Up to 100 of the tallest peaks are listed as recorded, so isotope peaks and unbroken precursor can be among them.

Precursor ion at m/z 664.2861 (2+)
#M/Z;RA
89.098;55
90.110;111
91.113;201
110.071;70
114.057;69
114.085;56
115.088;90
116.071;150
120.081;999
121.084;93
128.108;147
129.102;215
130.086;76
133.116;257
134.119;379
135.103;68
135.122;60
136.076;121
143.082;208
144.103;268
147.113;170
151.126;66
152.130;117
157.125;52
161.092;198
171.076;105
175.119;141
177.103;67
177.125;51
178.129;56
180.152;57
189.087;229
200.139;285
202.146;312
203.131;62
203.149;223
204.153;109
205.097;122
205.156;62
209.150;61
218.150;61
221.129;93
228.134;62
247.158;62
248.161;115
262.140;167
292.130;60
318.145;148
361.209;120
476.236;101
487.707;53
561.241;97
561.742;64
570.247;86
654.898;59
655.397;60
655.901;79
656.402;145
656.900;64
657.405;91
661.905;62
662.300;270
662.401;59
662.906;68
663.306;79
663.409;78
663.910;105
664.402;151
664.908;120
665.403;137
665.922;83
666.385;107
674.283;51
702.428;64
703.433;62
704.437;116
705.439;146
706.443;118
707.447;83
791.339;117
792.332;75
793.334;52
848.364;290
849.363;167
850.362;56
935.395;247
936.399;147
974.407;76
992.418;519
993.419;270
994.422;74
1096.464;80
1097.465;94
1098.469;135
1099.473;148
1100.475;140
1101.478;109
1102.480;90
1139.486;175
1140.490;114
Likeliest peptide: STFGSGEGEDVDK
Estimated confidence: very strong
Precursor error: +0.1 ppm; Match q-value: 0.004; Neutral mass: 1326.558 Da
Ion assignments: 120.081 [imm F]; 121.084 [imm F iso1]; 129.102 [y1-H2O]; 130.086 [y1-NH3]; 147.113 [y1]; 161.092 [a2]; 171.076 [b2-H2O]; 189.087 [b2]; 262.140 [y2]; 292.130 [internal-FGS]; 318.145 [b3-H2O]; 361.209 [y3]; 476.236 [y4]; 487.707 [y10-H2O++]; 561.241 [y11-H2O++]; 561.742 [y11-H2O++ iso1]; 570.247 [y11++]; 662.300 [y6]; 663.306 [y6 iso1]; 791.339 [y7]; 848.364 [y8]; 849.363 [y8 iso1]; 850.362 [y8 iso2]; 935.395 [y9]; 936.399 [y9 iso1]; 974.407 [y10-H2O]; 992.418 [y10]; 993.419 [y10 iso1]; 994.422 [y10 iso2]; 1139.486 [y11]; 1140.490 [y11 iso1]

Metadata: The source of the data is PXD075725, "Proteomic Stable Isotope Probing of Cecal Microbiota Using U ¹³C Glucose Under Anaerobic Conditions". Experimental condition: organism: mouse cecal microbiota; treatment: 100% U-13C glucose labelling; medium: deoxygenated M9 medium with 0.3 g/L sodium thioglycolate; setting: anaerobic incubation. The proteins underwent trypsin digestion. Instrument = Orbitrap Fusion Lumos; fragmentation = HCD.